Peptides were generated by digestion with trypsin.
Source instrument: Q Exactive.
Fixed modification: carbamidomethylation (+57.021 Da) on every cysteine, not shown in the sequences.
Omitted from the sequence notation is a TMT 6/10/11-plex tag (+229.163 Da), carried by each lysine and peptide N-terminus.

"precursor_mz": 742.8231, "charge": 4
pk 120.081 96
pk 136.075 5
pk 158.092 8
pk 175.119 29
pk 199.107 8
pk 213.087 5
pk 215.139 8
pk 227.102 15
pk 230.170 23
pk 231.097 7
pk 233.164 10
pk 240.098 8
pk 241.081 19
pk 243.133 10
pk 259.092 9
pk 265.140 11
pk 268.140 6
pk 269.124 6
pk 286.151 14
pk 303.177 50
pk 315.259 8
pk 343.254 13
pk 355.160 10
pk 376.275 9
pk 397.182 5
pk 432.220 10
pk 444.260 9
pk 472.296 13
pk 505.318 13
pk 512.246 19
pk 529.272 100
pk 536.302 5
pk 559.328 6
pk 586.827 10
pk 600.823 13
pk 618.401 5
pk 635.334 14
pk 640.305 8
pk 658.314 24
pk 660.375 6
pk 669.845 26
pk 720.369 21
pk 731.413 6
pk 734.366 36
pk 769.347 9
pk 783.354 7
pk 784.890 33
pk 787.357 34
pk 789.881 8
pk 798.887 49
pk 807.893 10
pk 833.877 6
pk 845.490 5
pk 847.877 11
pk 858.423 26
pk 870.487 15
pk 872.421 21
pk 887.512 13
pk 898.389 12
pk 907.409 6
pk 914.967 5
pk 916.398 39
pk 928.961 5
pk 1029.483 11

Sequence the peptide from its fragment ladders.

Since the precursor at m/z 742.8231 has charge 4+, its neutral mass is 2967.263 Da.

For the y series, read from the C-terminus and start from water plus a proton (19.018):
y1 175.119: +156.101 = R
y2 303.177: +128.058 = Q
y3 432.220: +129.043 = E
y4 529.272: +97.052 = P
y5 658.314: +129.042 = E
y6 787.357: +129.043 = E
y7 916.398: +129.041 = E
y8 1029.483: +113.085 = L/I
Gap between the last y ion and the whole peptide (MH+): 1938.79 = a stretch of undetermined residues

Start at 1.007 (a proton) and follow the b series from the N-terminus:
b1 343.254: +342.247 = L/I with the terminal +229.16
b2 472.296: +129.042 = E
b3 559.328: +87.032 = S
b4 660.375: +101.047 = T
b5 731.413: +71.038 = A
b6 887.512: +156.099 = R

Given the precursor mass, the b ion at 887.512 and the y ion at 1029.483 break bonds that are 1052.28 apart: a stretch of undetermined residues

That gives LESTAR{1052.28}LEEEPEQR; these steps do not settle the rest. Mass does not tell L from I, so L stands for either.

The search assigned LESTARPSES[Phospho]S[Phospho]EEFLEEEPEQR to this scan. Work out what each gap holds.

- PSES[Phospho]S[Phospho]EEF: calculated 1052.278, observed 1052.28
Its calculated mass is 2967.263 Da, and the precursor gives 2967.263.

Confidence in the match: 0.98
Fragment annotation: 120.081 imm. F, 158.092 y1-17, 175.119 y1, 199.107 EP-28 internal, 215.139 LE-28 internal, 227.102 EP internal, 230.170 intact tag, 231.097 EE-28 internal, 241.081 EE-18 internal, 243.133 LE internal, 259.092 EE internal, 265.140 y4^2, 286.151 y2-17, 303.177 y2, 315.259 a1, 343.254 b1, 355.160 PEQ internal, 432.220 y3, 444.260 b6^2, 472.296 b2, 512.246 y4-17, 529.272 y4, 536.302 b8^2, 559.328 b3, 600.823 b9^2, 635.334 b10-98^2, 640.305 y5-18, 658.314 y5, 660.375 b4, 731.413 b5, 769.347 y6-18, 783.354 b12-98^2, 787.357 y6, 847.877 b13-98^2, 870.487 b6-17, 887.512 b6, 898.389 y7-18, 916.398 y7, 1029.483 y8